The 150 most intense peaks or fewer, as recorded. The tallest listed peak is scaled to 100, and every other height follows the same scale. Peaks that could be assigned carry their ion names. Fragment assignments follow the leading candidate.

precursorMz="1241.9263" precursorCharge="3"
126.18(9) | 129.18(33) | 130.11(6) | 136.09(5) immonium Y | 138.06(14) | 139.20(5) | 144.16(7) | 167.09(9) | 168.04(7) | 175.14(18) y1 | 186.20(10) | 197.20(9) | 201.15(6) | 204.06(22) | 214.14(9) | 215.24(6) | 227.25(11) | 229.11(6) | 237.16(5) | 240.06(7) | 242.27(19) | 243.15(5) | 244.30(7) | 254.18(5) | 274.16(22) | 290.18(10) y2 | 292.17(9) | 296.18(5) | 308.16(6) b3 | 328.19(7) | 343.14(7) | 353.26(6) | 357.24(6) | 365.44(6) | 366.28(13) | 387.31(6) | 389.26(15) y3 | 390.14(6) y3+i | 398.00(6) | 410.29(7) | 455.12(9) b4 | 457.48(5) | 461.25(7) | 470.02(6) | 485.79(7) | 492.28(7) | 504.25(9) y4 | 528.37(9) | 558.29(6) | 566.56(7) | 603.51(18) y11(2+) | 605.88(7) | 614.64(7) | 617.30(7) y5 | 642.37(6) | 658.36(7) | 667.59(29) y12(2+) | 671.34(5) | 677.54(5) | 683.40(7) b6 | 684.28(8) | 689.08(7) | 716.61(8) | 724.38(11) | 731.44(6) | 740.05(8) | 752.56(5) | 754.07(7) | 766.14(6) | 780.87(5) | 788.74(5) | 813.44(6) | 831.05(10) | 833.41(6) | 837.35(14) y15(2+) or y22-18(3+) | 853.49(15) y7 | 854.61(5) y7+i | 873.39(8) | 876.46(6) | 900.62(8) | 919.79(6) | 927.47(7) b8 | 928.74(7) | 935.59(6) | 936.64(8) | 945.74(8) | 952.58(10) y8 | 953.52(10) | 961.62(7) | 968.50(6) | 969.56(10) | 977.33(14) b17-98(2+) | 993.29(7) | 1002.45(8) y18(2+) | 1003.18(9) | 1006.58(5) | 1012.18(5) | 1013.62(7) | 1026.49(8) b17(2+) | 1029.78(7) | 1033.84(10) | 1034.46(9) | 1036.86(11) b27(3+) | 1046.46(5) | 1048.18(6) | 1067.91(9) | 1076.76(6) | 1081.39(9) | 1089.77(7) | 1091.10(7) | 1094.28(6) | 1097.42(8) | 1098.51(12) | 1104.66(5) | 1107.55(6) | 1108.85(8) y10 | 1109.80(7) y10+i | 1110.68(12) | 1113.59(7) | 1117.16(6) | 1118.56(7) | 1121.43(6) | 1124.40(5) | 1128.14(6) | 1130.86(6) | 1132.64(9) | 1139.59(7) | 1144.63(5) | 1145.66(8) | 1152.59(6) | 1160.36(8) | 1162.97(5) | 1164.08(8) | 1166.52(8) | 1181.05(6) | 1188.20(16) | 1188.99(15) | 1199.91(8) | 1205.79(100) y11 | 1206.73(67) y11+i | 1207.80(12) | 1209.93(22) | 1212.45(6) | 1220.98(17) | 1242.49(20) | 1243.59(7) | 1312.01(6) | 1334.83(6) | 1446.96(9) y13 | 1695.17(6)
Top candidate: GSYM(+15.99)EVEDNRS(+79.97)QVETDDLILKPGVVHVIDVDR 80%; or GSYM(+15.99)EVEDNRSQVET(+79.97)DDLILKPGVVHVIDVDR 20%
The fragments leave the site open.
Neutral mass: 3722.757 Da

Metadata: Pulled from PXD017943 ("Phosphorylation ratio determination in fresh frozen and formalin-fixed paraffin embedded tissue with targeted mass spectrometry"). Organism(s): Homo sapiens. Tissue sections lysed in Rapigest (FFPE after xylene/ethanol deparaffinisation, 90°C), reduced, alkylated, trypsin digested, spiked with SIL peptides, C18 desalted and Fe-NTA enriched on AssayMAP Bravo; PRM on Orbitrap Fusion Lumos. The data come from Orbitrap Fusion Lumos. Fragment m/z values are accurate only to about 0.5.